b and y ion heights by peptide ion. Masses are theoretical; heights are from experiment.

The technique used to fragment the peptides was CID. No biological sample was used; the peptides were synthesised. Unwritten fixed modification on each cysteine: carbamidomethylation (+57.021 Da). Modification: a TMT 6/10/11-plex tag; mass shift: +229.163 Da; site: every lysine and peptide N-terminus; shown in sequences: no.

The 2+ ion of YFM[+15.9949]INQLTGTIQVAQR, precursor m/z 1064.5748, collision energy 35
	{393.234, 29%} <b1>
	{473.283, 14%} <y4>
	{540.302, 29%} <b2>
	{601.342, 14%} <y5>
	{687.337, 14%} <b3>
	{714.426, 29%} <y6>
	{800.421, 29%} <b4>
	{815.473, 14%} <y7>
	{872.495, 57%} <y8>
	{973.543, 86%} <y9>
	{1042.523, 100%} <b6>
	{1086.627, 43%} <y10>
	{1155.607, 71%} <b7>
	{1214.685, 29%} <y11>
	{1256.655, 14%} <b8>
	{1328.728, 57%} <y12>
	{1441.812, 29%} <y13>

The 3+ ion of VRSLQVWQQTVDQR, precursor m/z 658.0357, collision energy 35
	{286.690, 3%} <b3^2>
	{303.178, 23%} <y2>
	{407.261, 2%} <b5^2>
	{456.795, 2%} <b6^2>
	{549.835, 3%} <b7^2>
	{613.864, 6%} <b8^2>
	{618.321, 2%} <y5>
	{677.893, 4%} <b9^2>
	{728.417, 6%} <b10^2>
	{746.379, 2%} <y6>
	{777.951, 4%} <b11^2>
	{813.514, 2%} <b5>
	{835.465, 100%} <b12^2>
	{874.438, 2%} <y7>
	{899.494, 2%} <b13^2>
	{912.583, 4%} <b6>
	{1060.517, 1%} <y8>
	{1098.662, 2%} <b7>
	{1226.721, 1%} <b8>

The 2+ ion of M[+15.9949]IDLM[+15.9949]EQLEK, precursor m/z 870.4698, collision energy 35
	{376.276, 48%} <y1>
	{377.206, 14%} <b1>
	{490.290, 8%} <b2>
	{505.318, 16%} <y2>
	{605.317, 65%} <b3>
	{618.402, 16%} <y3>
	{718.401, 10%} <b4>
	{746.461, 23%} <y4>
	{875.504, 11%} <y5>
	{994.479, 13%} <b6>
	{1022.539, 9%} <y6>
	{1122.537, 6%} <b7>
	{1135.623, 100%} <y7>
	{1235.621, 9%} <b8>
	{1250.650, 22%} <y8>
	{1363.734, 19%} <y9>
	{1364.664, 20%} <b9>

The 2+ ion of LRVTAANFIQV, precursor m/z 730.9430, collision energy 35
	{246.145, 2%} <y2>
	{343.254, 2%} <b1>
	{359.229, 1%} <y3>
	{478.298, 11%} <b7^2>
	{551.832, 43%} <b8^2>
	{598.424, 1%} <b3>
	{608.374, 44%} <b9^2>
	{620.340, 2%} <y5>
	{672.404, 100%} <b10^2>
	{699.471, 6%} <b4>
	{770.509, 2%} <b5>
	{841.546, 4%} <b6>
	{955.589, 7%} <b7>
	{1102.657, 12%} <b8>
	{1215.741, 24%} <b9>